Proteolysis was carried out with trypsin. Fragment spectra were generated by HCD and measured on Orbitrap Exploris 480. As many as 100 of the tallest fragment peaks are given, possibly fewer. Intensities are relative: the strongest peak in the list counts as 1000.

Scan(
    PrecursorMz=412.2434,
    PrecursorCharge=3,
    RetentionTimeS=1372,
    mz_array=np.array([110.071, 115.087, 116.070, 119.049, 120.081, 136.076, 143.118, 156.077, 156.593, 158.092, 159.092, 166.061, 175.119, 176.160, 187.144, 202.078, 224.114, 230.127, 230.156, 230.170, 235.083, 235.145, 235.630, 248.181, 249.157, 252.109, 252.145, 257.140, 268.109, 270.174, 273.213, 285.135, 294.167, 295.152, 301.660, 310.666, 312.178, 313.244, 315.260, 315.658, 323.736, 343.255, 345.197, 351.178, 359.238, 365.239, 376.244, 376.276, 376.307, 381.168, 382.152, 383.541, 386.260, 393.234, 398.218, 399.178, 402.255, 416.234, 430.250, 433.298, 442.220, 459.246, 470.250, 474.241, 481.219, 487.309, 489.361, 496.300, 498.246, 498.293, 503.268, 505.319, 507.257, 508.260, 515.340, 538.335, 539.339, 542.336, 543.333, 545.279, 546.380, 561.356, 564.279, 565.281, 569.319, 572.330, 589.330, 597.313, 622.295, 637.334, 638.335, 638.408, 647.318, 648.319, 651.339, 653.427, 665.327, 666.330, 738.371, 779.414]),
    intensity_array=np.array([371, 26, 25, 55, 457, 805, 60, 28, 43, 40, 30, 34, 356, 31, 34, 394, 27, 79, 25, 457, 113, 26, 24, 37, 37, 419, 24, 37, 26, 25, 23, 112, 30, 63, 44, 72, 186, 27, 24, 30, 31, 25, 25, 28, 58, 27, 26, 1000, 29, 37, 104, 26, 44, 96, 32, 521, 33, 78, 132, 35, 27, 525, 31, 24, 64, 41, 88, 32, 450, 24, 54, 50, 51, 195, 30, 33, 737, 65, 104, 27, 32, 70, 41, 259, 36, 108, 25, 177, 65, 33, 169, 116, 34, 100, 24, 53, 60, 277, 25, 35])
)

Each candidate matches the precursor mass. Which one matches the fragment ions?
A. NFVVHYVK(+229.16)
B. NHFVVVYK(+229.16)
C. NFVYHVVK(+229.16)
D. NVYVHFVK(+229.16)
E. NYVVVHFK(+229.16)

B, namely NHFVVVYK(+229.16). Matched ions (b and y): 4 for A, 8 for B, 2 for C, 1 for D and 1 for E.

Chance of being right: 0.99
Peak assignments: Imm-H = 110.071, Imm-F = 120.081, Imm-Y = 136.076, a2 = 224.114, tag ion = 230.170, b2-NH3 = 235.083, b2 = 252.109, int. HF-CO = 257.140, y2^2 = 270.174, int. HF = 285.135, y1 = 376.276, b3-H2O = 381.168, b3-NH3 = 382.152, b3 = 399.178, a4 = 470.250, b4-NH3 = 481.219, b4 = 498.246, y2 = 539.339, a5 = 569.319, b5 = 597.313, y3 = 638.408